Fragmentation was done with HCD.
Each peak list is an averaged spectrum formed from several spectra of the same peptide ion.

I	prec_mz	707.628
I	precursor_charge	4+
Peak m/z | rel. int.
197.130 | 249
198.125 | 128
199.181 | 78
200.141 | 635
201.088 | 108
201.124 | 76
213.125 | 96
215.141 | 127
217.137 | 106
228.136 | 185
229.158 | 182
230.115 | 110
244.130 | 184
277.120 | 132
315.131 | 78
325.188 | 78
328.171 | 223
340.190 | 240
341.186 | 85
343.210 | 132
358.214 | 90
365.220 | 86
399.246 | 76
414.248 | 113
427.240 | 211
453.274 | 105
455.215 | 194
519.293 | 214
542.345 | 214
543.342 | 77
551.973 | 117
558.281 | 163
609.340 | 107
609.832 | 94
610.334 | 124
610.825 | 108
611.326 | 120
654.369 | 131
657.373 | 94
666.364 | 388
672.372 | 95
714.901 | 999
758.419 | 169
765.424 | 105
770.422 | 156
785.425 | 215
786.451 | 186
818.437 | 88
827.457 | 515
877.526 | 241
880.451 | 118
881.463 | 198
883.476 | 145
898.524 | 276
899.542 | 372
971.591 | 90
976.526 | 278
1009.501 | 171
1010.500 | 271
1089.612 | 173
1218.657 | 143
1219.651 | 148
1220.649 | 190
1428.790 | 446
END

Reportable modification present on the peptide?
No, none to report.

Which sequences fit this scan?
- NLPVMVMLFEPQPLELFATDKAPAR (confidence 0.99)

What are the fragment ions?
343.210 -> y3 | 414.248 -> y4 | 542.345 -> y5 | 657.373 -> y6 | 758.419 -> y7 | 976.526 -> y9 | 1089.612 -> y10 | 1218.657 -> y11 | 609.832 -> y11++ | 1428.790 -> y13 | 714.901 -> y13++ | 827.457 -> y15++ | 551.973 -> y15+++ | 228.136 -> b2 | 325.188 -> b3 | 654.369 -> b6 | 770.422 -> y14-NH3++ | 881.463 -> b8-NH3 | 200.141 -> a2 | 197.130 -> internal-PV | 244.130 -> internal-DK | 277.120 -> internal-FE | 328.171 -> internal-PVM | 340.190 -> internal-PLE | 427.240 -> internal-PVMV | 453.274 -> internal-PLEL | 558.281 -> internal-PVMVM | 543.342 -> y5 isotope | 610.334 -> y11++ isotope | 610.825 -> y11++ 2nd isotope | 611.326 -> y11++ 3rd isotope | 1219.651 -> y11 isotope | 1220.649 -> y11 2nd isotope

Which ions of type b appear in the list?
b2, b3 and b6.

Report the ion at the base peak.
The m/z 714.901 peak is y13++, meaning the last 13 residues (PLELFATDKAPAR), charge 2+.

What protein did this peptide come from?
Bifunctional riboflavin kinase/FMN adenylyltransferase (ribF, P0AG40), residues 47 to 71.

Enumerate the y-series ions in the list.
y3, y4, y5, y6, y7, y9, y10, y11, y13 and y15.